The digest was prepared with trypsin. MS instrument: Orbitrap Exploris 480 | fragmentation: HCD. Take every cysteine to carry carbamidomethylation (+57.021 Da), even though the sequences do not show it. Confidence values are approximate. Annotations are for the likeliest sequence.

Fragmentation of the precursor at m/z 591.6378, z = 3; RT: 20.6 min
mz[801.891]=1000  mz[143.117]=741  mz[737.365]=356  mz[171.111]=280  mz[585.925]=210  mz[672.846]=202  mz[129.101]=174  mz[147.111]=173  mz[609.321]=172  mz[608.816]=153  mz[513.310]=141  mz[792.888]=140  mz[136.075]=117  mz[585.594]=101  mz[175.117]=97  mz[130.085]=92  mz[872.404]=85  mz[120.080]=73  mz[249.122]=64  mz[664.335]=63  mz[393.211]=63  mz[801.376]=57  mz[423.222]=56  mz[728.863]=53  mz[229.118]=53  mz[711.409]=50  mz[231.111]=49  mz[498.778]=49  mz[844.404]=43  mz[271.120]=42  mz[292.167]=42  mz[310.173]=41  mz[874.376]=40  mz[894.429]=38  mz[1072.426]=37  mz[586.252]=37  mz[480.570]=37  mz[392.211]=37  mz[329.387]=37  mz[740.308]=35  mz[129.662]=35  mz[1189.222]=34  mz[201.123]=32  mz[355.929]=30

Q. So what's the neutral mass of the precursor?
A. Take the m/z, subtract 1.00728, multiply what remains by 3, and you get 1771.892 Da.

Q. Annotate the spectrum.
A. 175.117: y1, 513.310: y4, 711.409: y6, 498.778: y8^2, 608.816: y10^2, 672.846: y11^2, 737.365: y12^2, 801.891: y13^2, 171.111: b2, 664.335: y11-NH3^2, 728.863: y12-NH3^2, 792.888: y13-H2O^2, 143.117: a2, 201.123: VE-CO internal, 229.118: VE internal, 136.075: Y immonium, 609.321: y10^2 M+1

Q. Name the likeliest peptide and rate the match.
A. {"AVEEQGYREPTPIQR": "secure, 99%"}